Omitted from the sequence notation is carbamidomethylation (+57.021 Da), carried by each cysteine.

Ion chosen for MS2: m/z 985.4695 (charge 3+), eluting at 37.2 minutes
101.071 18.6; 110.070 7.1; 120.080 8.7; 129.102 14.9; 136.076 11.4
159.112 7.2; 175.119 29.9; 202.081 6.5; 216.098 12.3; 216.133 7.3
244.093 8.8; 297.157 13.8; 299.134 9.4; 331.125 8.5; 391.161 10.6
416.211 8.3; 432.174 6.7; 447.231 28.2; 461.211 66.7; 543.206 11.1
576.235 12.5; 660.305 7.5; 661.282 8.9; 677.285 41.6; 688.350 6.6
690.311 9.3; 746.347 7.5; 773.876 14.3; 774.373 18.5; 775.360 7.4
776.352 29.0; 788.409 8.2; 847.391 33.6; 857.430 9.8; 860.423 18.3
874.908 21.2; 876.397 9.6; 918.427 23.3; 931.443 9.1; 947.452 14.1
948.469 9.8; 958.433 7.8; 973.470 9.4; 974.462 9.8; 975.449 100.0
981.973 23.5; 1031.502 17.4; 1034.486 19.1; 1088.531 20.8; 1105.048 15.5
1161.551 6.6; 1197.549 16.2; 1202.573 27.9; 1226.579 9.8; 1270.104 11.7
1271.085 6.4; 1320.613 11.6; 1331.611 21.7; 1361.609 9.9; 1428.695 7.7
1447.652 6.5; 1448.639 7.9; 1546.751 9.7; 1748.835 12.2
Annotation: y1 +R at 175.119, y4 +GND at 461.211, y5 +D at 576.235, y6 +T at 677.285, y7 +V at 776.352, y8 +A at 847.391, y9 +A at 918.427, y10 +G at 975.449, y11 +I at 1088.531, y12 +N at 1202.573, y13 +E at 1331.611, y15 +SK at 1546.751, y15++ at 773.876, y17++ +SD at 874.908, y18++ +I at 931.443, y19++ +T at 981.973, y20++ +V at 1031.502, y21++ +F at 1105.048, y23++ +NE at 1226.579, y24++ +S at 1270.104, y25++ +T at 1320.613, b4 at 416.211, y10-NH3 at 958.433, y19-NH3++ at 973.470, b3-H2O at 297.157, b9-H2O at 974.462, a2 at 159.112, internal-SN at 202.081, internal-SQ at 216.098, internal-SK at 216.133, internal-NE at 244.093, internal-SNE at 331.125, internal-NEF at 391.161, internal-TSNE at 432.174, imm. Q at 101.071, imm. F at 120.080, y15++ 13C at 774.373
Possible identities:
1. VSQTSNEFVTISDSKENIGAAVTDGNDR (confidence 99%)
Modifications: none
Mass error: -1.2 ppm
Matched intensity: 71%
Bonds covered: 20 of 27
Precursor neutral mass: 2953.387 Da
Order not shown by the fragments: V1-Q3, N6-E7, S12-D13, S14-K15, G25-D27

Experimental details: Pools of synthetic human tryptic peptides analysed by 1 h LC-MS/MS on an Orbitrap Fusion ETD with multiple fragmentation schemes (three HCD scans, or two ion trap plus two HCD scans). The sample: run type: standard. Fragmented by HCD. Material: synthetic peptides.